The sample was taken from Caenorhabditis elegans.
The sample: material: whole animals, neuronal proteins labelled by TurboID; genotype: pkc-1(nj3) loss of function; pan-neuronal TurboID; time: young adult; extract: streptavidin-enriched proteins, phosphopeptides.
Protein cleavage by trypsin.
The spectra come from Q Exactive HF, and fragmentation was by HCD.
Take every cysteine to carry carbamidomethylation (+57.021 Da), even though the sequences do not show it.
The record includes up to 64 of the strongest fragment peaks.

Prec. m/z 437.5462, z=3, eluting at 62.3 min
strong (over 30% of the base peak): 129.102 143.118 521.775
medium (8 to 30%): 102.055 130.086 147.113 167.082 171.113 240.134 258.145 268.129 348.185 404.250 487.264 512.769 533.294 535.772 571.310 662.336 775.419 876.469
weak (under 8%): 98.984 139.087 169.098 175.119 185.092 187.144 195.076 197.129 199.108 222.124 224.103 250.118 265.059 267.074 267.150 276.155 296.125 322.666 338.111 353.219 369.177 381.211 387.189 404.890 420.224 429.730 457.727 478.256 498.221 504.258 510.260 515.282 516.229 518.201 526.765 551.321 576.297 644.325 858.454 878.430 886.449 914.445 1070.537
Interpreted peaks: {"102.055": "imm(E)", "129.102": "y1-H2O+", "130.086": "y1-NH3+", "143.118": "a2+", "147.113": "y1+", "171.113": "b2+", "199.108": "internal-PT", "240.134": "b3-H3PO4+", "258.145": "y2-H2O+", "265.059": "internal-S[+79.9663]P", "267.074": "internal-VS[+79.9663]", "267.150": "y4++", "276.155": "y2+", "322.666": "y5-H2O++", "338.111": "b3+", "369.177": "internal-EEK-H2O", "387.189": "internal-EEK", "404.250": "y3+", "404.890": "precursor-H3PO4+++", "429.730": "y7-H2O++", "478.256": "y8-H2O++", "487.264": "y8++", "515.282": "y4-H2O+", "516.229": "internal-EEKE", "518.201": "b5-H2O+", "521.775": "y9-H3PO4++", "533.294": "y4+", "551.321": "b6-H3PO4+", "571.310": "y10-H3PO4++", "644.325": "y5-H2O+", "662.336": "y5+", "775.419": "y6+", "858.454": "y7-H2O+", "876.469": "y7+"}
Proposed sequence: AVS[+79.9663]PTLEEKEK [near certain]
Mods: phosphorylation on S3; Theoretical neutral mass: 1309.6167 Da; Share of listed intensity explained: 74%; Bonds covered: 9 of 10; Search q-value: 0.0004; Measured neutral mass: 1309.617 Da; Residues whose order the peaks leave open: A1-V2